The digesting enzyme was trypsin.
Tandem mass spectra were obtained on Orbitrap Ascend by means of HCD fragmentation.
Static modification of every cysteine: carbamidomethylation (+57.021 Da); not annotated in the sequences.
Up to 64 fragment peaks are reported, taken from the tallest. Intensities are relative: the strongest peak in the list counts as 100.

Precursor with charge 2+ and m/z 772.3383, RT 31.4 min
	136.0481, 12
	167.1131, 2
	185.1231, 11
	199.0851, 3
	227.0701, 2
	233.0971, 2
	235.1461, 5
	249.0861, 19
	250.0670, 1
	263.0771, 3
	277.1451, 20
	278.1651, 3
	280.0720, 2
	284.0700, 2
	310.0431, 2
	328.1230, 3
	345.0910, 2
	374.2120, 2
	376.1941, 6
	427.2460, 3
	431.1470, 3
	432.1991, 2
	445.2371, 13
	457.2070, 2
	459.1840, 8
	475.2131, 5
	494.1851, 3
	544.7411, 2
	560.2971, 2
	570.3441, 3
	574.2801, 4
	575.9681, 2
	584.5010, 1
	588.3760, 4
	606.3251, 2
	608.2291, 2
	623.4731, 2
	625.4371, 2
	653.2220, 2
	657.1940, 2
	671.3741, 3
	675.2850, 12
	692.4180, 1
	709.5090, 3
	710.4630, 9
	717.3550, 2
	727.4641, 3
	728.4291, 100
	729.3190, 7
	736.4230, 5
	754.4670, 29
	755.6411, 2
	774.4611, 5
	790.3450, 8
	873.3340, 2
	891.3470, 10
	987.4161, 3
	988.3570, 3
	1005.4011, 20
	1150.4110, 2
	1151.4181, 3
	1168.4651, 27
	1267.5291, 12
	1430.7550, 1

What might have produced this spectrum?
LYVYNTDTDNCR(+10.01)
Assignment confidence: confident, 99%

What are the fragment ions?
y1 = 185.1231, y3 = 459.1840, y5 = 675.2850, y7 = 891.3470, y8 = 1005.4011, y9 = 1168.4651, y10 = 1267.5291, b2 = 277.1451, y1-H2O = 167.1131, y2-NH3 = 328.1230, y7-H2O = 873.3340, y8-H2O = 987.4161, y8-NH3 = 988.3570, y8-H2O²⁺ = 494.1851, y9-H2O = 1150.4110, y9-NH3 = 1151.4181

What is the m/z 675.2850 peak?
What appears at m/z 675.2850 is y5, namely the last 5 residues (TDNCR), charge 1+.

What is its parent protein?
Golgi reassembly-stacking protein 2 (GORASP2, Q9H8Y8), residues 163 to 174.

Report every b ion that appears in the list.
b2.